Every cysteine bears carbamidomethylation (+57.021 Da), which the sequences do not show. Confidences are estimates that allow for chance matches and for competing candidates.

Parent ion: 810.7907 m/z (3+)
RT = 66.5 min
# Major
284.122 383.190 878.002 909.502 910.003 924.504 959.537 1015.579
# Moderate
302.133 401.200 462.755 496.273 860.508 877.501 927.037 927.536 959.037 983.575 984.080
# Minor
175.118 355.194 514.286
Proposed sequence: EATVIVPADRLDLLPALIM(ox)AHR
Posterior probability: 90%
Modified residues: oxidation on M19
Chemical formula: C108H184N30O31S
Bonds covered: 6 of 21
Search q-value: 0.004
Neutral mass: 2429.350 Da
Matched peaks:
* 175.118 = y1
* 924.504 = y8
* 462.755 = y8^2
* 909.502 = y16^2
* 959.037 = y17^2
* 1015.579 = y18^2
* 302.133 = b3
* 401.200 = b4
* 514.286 = b5
* 860.508 = y8-64
* 877.501 = y16-64^2
* 927.037 = y17-64^2
* 983.575 = y18-64^2
* 284.122 = b3-18
* 383.190 = b4-18
* 496.273 = b5-18
* 878.002 = y16-64^2 isotope
* 910.003 = y16^2 isotope
* 927.536 = y17-64^2 isotope
* 959.537 = y17^2 isotope
* 984.080 = y18-64^2 isotope

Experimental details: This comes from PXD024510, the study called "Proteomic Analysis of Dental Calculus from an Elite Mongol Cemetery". Sample details: organism: Homo sapiens; material: dental calculus (archaeological); extract: SP3 protein extraction, trypsin digest. The proteins were cleaved with trypsin. Run on Q Exactive.